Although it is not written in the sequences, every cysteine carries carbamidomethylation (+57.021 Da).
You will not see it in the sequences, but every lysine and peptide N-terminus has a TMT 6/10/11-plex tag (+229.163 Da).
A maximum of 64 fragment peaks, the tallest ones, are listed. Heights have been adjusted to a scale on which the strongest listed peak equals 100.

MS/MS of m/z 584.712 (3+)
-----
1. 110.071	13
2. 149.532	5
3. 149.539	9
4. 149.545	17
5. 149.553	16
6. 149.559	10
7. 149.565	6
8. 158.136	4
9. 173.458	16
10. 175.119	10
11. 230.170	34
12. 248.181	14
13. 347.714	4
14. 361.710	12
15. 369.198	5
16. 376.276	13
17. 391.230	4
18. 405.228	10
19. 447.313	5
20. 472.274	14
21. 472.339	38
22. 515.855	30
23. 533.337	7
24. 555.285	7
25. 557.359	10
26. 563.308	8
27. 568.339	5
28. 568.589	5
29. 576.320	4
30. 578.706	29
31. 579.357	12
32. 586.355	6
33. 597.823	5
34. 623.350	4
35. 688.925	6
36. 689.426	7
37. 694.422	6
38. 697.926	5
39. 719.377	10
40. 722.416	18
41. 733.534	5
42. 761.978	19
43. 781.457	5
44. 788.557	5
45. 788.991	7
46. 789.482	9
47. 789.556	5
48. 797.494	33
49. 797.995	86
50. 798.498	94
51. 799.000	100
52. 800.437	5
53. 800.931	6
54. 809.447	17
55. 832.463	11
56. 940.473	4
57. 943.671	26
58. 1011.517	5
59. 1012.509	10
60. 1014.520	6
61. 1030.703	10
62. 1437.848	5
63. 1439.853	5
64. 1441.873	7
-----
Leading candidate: GGQLHSPLKK
Probability: 0.90
Modified residues: only the fixed ones
Theoretical neutral mass: 1751.1026 Da
Explained intensity: 31%
Cleavages seen: 5 of 9
From protein: Protein FAM209A (FAM209A, Q5JX71)
Organism: Homo sapiens
Neutral mass: 1751.114 Da
Order taken from the database: G1-Q3, L4-H5, P7-L8
Peak annotations: 472.339 = y4^2; 230.170 = cleaved tag; 515.855 = y5^2; 578.706 = parent-H2O^3; 943.671 = y4; 722.416 = b5; 809.447 = b6; 472.274 = b3; 376.276 = y1; 110.071 = immonium H; 361.710 = b5^2; 1030.703 = y5; 405.228 = b6^2; 689.426 = b9^2 13C; 694.422 = a5; 688.925 = b9^2; 733.534 = y2; 781.457 = a6

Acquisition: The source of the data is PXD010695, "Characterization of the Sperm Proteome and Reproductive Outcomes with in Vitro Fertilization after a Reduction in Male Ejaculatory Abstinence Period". This one is from Homo sapiens. Proteins were subjected to digestion with trypsin. How were the spectra acquired? On Orbitrap Fusion, using HCD.